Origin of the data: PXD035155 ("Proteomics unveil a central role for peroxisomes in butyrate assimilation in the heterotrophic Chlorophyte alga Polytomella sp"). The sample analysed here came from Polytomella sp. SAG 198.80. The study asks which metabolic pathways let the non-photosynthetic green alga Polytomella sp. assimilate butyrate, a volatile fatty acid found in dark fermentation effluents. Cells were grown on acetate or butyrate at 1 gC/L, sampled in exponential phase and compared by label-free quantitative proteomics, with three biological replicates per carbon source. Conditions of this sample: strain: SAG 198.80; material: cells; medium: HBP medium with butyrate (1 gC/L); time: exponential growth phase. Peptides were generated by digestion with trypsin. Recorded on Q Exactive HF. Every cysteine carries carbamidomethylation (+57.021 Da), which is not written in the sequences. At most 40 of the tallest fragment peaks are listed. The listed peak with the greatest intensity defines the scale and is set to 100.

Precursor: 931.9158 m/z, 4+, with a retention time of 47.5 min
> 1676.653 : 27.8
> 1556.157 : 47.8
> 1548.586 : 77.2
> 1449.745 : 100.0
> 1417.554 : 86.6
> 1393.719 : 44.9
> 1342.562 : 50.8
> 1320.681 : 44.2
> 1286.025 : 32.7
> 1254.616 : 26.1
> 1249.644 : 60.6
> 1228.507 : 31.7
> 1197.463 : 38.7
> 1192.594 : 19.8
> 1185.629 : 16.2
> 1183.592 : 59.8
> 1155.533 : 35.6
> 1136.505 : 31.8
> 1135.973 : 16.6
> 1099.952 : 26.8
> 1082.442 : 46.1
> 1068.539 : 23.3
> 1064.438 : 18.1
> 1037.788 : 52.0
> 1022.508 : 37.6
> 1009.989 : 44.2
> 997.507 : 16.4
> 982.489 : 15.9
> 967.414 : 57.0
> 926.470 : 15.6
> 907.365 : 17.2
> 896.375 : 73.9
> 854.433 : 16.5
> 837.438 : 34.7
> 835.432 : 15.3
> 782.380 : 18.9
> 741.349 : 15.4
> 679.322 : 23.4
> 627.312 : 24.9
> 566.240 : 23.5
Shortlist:
#1 NGSIIEPDSKLDWAANLSHQMGYDDAGCIEMMR [99%]
Modifications: only the fixed ones
Formula: C156H242N44O54S4
Theoretical neutral mass: 3723.6426 Da
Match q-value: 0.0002
Neutral mass: 3723.634 Da
Explained peaks: 566.240 y4, 679.322 y5, 896.375 y7, 907.365 y15²⁺, 967.414 y8, 1037.788 y27³⁺, 1064.438 y18²⁺, 1082.442 y9, 1099.952 y19²⁺, 1197.463 y10, 1228.507 y21²⁺, 1286.025 y22²⁺, 1342.562 y23²⁺, 1417.554 y12, 1548.586 y13, 1556.157 y27²⁺, 1676.653 y14